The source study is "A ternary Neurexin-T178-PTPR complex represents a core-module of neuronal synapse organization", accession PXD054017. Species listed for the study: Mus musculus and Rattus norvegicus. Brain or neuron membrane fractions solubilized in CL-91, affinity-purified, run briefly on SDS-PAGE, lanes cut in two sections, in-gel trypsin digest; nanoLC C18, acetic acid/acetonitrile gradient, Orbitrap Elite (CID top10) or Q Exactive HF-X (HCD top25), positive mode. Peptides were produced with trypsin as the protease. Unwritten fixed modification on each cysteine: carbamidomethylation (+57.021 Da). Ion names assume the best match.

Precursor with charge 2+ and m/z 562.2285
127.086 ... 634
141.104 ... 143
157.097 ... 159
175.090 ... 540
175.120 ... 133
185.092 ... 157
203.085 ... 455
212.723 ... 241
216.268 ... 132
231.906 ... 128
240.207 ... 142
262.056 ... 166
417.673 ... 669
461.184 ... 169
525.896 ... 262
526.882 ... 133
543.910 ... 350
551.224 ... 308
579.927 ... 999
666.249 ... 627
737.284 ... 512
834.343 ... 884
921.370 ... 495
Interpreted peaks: y1 +R = 175.120; y4 +ECS = 551.224; y5 +D = 666.249; y6 +A = 737.284; y7 +P = 834.343; y7++ = 417.673; y8 +S = 921.370; y8++ = 461.184; b2 +AM = 203.085; a2 = 175.090; internal SP-CO = 157.097; internal SP = 185.092
Proposed peptides:
  AMSPADECSR [confident]
Modifications: only the fixed ones
Chemical formula: C42H70N14O18S2
Precursor mass error: -0.8 ppm
Matched intensity: 61%
Order not shown by the fragments: A1-M2, E7-S9